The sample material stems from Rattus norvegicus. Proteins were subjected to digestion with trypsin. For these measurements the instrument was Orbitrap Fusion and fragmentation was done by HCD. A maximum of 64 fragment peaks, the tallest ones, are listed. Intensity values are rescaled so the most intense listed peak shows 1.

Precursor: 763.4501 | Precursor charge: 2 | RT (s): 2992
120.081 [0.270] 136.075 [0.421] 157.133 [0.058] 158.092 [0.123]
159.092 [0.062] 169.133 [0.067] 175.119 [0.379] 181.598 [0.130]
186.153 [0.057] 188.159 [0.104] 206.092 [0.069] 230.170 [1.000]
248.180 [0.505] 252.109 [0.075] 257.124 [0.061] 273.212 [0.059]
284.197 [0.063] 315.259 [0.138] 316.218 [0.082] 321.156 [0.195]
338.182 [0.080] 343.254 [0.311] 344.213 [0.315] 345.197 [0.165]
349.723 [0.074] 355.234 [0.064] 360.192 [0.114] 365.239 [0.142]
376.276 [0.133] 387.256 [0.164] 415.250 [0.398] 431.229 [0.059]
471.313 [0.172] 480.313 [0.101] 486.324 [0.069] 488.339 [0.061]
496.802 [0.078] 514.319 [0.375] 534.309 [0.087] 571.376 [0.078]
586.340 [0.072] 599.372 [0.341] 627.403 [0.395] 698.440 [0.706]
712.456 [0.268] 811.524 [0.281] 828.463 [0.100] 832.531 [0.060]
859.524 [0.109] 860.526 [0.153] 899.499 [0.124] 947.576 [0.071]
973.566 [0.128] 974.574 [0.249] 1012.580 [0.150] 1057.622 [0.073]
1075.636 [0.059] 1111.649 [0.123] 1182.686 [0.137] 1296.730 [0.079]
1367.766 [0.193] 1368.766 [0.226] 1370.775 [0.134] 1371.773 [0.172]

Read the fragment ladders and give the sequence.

The precursor m/z of 763.4501 at charge 2+ translates to a neutral mass of 1524.886 Da.

y ladder, starting at 19.018 for water plus a proton, read from the C-terminus:
y1 175.119: +156.101 = R
y2 338.182: +163.063 = Y
y 828.463: +490.281 = a gap (residues unknown)
y 899.499: +71.036 = A
y 1012.580: +113.081 = L/I
y 1111.649: +99.069 = V
y 1182.686: +71.037 = A
The last y ion falls 343.21 short of MH+, which corresponds to N with the terminal +229.16

b ladder as read from the N-terminus, with a proton (1.007) as the base:
b1 344.213: +343.206 = N with the terminal +229.16
b2 415.250: +71.037 = A
b3 514.319: +99.069 = V
b4 627.403: +113.084 = L/I
b5 698.440: +71.037 = A
b6 811.524: +113.084 = L/I
b8 1075.636: +264.112 = possibly T + Y
Interval from the last b ion to the full peptide (MH+ less H2O): 432.25 = a gap (residues unknown)

The complement of y 338.182 lies 113.08 from b 1075.636: L/I

That gives (tmt)-NAVLAL[264.112]LYR; these steps do not settle the rest. I and L are not distinguished.

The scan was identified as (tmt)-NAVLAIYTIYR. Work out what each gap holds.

- YT: calculated 264.111, observed 264.112
The whole peptide comes to 1524.887 Da, against 1524.886 measured.

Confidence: very strong
Annotated peaks: 230.170 (cleaved tag); 698.440 (b5+); 136.075 (immonium Y); 415.250 (b2+); 627.403 (b4+); 175.119 (y1+); 514.319 (b3+); 344.213 (b1+); 811.524 (b6+); 321.156 (y2-NH3+); 387.256 (a2+); 1012.580 (y8+); 1182.686 (y10+); 899.499 (y7+); 158.092 (y1-NH3+); 1111.649 (y9+); 828.463 (y6+); 534.309 (y4-H2O+); 316.218 (a1+); 338.182 (y2+); 1057.622 (b8-H2O+); 486.324 (a3+); 355.234 (int. AVLA); 284.197 (int. AVL); 1075.636 (b8+)